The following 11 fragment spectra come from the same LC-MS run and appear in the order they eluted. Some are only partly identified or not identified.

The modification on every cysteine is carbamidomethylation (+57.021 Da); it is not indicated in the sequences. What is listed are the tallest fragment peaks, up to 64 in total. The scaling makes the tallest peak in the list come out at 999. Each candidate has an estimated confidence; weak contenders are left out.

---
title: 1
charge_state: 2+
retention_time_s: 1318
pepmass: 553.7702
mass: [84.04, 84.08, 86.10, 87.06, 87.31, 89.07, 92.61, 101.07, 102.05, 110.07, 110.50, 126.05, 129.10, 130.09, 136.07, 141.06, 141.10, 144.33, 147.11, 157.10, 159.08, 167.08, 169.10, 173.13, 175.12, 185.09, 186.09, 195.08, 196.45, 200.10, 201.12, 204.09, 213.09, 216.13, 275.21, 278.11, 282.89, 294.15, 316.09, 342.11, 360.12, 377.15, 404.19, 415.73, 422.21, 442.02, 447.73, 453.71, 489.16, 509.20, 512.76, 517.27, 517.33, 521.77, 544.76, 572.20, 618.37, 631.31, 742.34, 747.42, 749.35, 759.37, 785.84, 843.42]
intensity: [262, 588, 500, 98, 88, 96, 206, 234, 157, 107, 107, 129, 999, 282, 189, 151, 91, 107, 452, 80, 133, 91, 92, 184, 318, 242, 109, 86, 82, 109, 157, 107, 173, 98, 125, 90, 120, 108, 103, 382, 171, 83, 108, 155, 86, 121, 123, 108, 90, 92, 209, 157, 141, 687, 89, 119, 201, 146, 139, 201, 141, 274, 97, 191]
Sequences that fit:
- [Gln->pyro-Glu]-QTM[Oxidation]ETELKK (0.75)
- something unlisted (0.25)
Observed mass: 1105.526 Da
Identified fragments: y1-H2O+ (129.10); precursor-CH4SO++ (521.77); K-NH3 immonium (84.08); L/I immonium (86.10); y1+ (147.11); b3-H2O+ (342.11); y1-NH3+ (130.09); a1+ (84.04); a2+ (185.09); Q immonium (101.07); y5+ (618.37); y6+ (747.42); b2+ (213.09); b3+ (360.12); E immonium (102.05); y7-CH4SO++ (415.73); y4+ (517.33); y2+ (275.21); y7++ (447.73); b5-H2O+ (572.20); b4+ (489.16); precursor-H2O++ (544.76); b2-H2O+ (195.08)

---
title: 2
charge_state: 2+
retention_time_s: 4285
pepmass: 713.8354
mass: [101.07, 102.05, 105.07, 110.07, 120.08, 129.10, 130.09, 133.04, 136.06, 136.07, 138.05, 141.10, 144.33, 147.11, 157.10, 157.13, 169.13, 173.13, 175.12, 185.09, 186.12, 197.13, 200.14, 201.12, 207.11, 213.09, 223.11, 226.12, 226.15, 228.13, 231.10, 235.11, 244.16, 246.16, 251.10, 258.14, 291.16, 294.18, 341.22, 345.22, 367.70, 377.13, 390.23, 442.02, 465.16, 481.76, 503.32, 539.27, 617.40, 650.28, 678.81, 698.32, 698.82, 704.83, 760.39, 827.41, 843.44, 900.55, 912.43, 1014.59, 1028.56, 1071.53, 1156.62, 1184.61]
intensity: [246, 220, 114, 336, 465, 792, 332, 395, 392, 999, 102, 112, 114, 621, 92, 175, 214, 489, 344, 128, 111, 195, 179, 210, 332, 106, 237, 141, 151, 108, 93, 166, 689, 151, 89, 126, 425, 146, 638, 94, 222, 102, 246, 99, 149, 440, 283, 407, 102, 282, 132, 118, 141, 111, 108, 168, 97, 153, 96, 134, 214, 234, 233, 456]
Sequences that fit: no peptide assigned
Observed mass: 1425.656 Da

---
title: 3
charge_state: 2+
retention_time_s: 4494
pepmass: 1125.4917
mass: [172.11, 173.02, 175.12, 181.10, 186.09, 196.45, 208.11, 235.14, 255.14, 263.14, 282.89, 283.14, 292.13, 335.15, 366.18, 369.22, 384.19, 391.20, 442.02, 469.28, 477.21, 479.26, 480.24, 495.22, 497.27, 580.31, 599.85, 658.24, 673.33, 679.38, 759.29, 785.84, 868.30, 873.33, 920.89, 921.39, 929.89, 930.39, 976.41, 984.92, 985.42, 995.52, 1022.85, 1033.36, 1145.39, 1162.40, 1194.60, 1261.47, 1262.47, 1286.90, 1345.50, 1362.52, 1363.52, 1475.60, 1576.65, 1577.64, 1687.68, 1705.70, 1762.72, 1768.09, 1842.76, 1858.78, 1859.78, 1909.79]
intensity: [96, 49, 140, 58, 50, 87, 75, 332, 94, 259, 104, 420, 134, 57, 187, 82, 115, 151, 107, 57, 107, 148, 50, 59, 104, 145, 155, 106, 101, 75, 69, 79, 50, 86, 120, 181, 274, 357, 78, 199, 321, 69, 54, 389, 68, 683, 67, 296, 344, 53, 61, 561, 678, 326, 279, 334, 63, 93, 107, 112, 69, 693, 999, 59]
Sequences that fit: not identified
Observed mass: 2248.969 Da

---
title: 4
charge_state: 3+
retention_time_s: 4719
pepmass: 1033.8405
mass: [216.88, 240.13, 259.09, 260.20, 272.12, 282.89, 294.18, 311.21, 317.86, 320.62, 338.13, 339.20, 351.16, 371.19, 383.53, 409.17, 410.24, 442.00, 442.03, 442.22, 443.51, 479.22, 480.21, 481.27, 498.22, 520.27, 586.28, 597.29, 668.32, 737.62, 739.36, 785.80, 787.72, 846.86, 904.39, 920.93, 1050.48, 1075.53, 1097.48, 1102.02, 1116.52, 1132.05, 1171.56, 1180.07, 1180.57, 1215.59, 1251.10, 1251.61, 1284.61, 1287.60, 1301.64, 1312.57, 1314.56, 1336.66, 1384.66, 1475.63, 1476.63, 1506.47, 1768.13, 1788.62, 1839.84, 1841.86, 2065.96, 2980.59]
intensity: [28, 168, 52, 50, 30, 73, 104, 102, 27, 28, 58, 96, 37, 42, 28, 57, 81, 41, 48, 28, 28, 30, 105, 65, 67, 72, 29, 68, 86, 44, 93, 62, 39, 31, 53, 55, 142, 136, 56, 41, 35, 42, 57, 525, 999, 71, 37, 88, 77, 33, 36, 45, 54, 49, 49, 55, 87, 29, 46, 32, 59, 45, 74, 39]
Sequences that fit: none found
Observed mass: 3098.500 Da

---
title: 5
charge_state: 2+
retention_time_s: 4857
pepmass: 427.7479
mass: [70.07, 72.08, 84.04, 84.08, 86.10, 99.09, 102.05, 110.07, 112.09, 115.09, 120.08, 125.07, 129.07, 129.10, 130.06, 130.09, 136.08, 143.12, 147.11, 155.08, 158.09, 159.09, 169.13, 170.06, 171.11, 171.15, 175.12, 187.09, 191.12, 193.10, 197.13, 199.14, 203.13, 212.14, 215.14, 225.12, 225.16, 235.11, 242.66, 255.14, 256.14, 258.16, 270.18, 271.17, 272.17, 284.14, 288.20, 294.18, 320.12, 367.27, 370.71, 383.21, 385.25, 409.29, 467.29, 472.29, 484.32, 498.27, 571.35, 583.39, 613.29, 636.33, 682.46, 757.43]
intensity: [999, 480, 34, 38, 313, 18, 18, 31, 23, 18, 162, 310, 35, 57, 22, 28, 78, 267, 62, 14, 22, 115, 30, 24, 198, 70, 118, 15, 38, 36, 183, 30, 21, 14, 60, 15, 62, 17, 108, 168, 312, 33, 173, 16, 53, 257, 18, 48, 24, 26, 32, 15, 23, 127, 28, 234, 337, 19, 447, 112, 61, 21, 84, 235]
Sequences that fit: unassigned
Observed mass: 853.481 Da

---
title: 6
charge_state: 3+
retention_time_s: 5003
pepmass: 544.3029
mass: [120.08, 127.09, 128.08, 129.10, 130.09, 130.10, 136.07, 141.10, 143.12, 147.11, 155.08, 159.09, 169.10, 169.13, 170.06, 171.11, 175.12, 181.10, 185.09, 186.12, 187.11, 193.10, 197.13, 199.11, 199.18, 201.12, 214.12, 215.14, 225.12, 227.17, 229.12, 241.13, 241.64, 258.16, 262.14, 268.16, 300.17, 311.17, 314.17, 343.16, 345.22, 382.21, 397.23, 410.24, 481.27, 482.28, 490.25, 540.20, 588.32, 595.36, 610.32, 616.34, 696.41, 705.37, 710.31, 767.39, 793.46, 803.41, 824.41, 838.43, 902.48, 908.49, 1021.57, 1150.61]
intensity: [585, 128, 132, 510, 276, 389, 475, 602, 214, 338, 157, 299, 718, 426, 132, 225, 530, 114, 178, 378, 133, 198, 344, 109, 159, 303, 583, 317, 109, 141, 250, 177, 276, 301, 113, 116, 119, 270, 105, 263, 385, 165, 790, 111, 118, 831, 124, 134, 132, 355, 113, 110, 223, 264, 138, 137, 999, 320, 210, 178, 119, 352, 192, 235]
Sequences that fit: none found
Observed mass: 1629.887 Da

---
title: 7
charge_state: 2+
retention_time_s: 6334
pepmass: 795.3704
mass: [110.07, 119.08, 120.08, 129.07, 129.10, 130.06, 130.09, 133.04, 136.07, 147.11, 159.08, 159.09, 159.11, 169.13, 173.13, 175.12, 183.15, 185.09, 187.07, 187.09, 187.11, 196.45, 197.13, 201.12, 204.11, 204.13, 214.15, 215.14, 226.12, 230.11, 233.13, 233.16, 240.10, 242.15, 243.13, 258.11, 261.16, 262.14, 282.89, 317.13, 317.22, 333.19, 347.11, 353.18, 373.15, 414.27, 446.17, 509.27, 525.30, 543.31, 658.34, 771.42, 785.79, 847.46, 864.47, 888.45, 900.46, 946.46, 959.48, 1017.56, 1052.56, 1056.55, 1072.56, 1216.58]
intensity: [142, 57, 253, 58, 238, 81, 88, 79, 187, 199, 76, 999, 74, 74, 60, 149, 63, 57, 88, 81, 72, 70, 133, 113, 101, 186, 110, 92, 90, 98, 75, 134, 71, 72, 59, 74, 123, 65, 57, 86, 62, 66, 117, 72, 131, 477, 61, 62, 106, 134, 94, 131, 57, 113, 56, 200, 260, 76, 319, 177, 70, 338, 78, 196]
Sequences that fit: no confident match
Observed mass: 1588.726 Da

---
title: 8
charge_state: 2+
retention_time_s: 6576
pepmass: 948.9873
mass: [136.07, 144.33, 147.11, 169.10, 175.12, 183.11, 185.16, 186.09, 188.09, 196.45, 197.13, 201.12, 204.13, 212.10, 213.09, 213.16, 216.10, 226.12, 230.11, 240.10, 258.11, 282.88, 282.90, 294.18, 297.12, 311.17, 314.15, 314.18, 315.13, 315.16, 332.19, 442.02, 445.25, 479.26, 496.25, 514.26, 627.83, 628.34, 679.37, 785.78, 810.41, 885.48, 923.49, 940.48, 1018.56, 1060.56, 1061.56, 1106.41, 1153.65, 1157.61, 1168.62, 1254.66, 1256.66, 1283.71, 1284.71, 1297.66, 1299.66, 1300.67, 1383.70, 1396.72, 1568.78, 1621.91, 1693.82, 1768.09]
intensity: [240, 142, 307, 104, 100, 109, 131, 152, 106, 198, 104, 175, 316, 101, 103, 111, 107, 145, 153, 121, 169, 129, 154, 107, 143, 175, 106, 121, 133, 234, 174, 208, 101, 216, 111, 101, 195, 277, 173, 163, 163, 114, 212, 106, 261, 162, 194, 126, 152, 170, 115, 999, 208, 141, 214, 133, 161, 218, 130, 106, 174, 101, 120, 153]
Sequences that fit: unassigned
Observed mass: 1895.960 Da

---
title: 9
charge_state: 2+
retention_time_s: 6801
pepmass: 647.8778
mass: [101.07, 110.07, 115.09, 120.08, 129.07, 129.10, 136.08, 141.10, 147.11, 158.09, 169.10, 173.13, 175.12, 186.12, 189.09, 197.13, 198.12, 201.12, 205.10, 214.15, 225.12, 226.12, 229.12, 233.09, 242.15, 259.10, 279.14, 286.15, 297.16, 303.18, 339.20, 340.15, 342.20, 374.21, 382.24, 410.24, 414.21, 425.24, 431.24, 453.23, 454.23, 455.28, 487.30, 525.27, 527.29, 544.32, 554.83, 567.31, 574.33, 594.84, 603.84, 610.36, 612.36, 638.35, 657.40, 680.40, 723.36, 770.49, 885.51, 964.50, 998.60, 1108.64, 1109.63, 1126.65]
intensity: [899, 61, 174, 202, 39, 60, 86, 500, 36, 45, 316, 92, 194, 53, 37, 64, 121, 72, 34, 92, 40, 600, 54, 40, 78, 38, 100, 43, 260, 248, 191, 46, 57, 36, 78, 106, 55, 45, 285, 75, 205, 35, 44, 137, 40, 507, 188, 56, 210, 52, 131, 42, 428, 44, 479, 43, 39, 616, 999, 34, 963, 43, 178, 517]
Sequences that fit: not identified
Observed mass: 1293.741 Da

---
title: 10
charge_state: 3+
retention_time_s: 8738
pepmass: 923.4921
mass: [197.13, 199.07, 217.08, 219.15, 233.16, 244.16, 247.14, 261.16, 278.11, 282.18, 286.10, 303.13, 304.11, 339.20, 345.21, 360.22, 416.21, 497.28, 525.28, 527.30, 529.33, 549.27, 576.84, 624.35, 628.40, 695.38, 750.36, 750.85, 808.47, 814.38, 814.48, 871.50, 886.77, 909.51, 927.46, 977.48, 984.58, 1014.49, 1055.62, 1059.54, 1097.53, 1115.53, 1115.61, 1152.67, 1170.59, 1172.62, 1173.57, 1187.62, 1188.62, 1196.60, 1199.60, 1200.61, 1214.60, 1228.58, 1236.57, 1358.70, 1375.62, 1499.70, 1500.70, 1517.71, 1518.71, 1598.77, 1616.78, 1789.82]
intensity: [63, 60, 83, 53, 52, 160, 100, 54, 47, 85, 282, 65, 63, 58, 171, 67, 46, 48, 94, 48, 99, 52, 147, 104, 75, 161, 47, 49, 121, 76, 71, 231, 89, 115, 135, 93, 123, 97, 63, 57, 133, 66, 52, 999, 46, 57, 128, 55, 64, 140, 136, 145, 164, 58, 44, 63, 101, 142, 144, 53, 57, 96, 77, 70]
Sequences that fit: unidentified
Observed mass: 2767.454 Da

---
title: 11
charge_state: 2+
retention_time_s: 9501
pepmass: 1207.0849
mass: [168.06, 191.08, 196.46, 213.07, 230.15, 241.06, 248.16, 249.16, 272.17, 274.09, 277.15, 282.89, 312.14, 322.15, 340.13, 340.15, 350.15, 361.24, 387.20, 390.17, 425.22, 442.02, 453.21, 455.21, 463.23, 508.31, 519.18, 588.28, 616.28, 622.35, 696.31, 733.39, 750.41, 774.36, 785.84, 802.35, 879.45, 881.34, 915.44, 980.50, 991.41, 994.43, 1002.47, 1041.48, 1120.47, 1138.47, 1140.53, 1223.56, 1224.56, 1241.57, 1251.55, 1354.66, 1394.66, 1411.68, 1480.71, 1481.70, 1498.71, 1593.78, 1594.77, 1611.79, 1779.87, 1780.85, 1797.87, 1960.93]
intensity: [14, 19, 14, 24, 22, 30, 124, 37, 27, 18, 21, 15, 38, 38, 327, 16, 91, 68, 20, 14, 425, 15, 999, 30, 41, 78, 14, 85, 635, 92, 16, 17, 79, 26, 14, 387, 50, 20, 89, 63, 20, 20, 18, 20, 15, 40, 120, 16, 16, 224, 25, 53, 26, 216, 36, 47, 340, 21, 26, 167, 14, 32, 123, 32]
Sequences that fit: no peptide assigned
Observed mass: 2412.155 Da

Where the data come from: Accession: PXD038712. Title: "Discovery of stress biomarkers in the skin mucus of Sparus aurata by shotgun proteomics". The sample was sourced from Sparus aurata. Sample details: material: skin mucus; treatment: hypoxia. Digestion: trypsin. MS used: Q Exactive.